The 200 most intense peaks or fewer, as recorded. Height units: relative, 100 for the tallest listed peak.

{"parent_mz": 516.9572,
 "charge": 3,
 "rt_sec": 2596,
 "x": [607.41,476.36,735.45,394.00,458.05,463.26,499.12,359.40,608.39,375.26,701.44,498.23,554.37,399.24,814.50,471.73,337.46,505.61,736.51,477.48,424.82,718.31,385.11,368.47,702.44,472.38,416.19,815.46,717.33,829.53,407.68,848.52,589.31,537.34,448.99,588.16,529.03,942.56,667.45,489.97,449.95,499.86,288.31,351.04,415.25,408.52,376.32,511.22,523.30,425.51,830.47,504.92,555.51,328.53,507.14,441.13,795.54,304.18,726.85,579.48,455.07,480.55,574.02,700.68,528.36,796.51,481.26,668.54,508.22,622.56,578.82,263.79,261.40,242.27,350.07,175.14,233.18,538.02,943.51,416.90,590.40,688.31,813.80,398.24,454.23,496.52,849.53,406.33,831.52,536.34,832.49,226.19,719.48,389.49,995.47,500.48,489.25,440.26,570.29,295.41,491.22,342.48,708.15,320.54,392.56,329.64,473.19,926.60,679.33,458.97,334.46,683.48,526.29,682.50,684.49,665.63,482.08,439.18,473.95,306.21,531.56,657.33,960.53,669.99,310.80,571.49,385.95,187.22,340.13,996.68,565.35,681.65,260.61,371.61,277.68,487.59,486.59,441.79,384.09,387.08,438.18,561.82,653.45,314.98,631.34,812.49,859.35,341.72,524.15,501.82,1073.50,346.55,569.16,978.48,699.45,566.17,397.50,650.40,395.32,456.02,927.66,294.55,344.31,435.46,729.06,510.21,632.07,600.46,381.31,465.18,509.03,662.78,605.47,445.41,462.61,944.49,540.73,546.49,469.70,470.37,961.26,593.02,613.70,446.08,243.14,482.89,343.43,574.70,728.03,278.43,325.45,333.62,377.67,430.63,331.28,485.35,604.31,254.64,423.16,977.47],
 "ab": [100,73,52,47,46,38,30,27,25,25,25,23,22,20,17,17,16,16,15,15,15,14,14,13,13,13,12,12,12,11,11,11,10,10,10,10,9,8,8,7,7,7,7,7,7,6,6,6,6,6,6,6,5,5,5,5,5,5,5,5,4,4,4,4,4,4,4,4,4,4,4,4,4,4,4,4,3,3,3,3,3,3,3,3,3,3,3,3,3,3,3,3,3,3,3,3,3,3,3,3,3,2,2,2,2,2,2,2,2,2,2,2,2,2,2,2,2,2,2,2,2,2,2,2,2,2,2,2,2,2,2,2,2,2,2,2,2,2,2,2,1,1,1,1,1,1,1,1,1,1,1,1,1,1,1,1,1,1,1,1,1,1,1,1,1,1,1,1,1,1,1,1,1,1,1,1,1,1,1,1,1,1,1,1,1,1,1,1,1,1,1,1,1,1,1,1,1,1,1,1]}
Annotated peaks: y1 at 175.14, y2 at 288.31, y3 at 375.26, y4 at 476.36, y5 at 607.41, y6 at 735.45, y6 2+ at 368.47, y7 at 848.52, y7 2+ at 424.82, y8 at 995.47, y8 2+ at 498.23, b2 at 226.19, b5 at 554.37, b6 at 701.44, b7 at 814.50, b7 2+ at 407.68, b8 at 942.56, b8 2+ at 471.73, b10 2+ at 588.16, y5-H2O at 589.31, y6-H2O 2+ at 359.40, b5-H2O at 536.34, b7-NH3 2+ or b7-H2O 2+ at 399.24, b8-H2O 2+ or b8-NH3 2+ at 463.26, b9 2+ or b5-NH3 at 537.34, y3 isotope at 376.32, y4 isotope at 477.48, b5 isotope at 555.51, y5 isotope at 608.39, b6 isotope at 702.44, y6 isotope at 736.51, b7 isotope at 815.46, y7 isotope at 849.53, b8 isotope at 943.51
Proposed sequence: PKNTLFLQMTSLR, fair; PKNTLFLQMTSIR, speculative
I/L variants: identical fragment masses.
Precursor neutral mass: 1547.850 Da

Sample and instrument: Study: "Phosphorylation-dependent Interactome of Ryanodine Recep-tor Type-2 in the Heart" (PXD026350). Source organism: Mus musculus. Sample conditions: material: heart ventricle lysate; treatment: IgG isotype control antibody. The protease here was trypsin. Peptides were fragmented with CID and the spectra were recorded on LTQ Orbitrap Discovery. The fragment scans are low resolution (about ±0.5 m/z).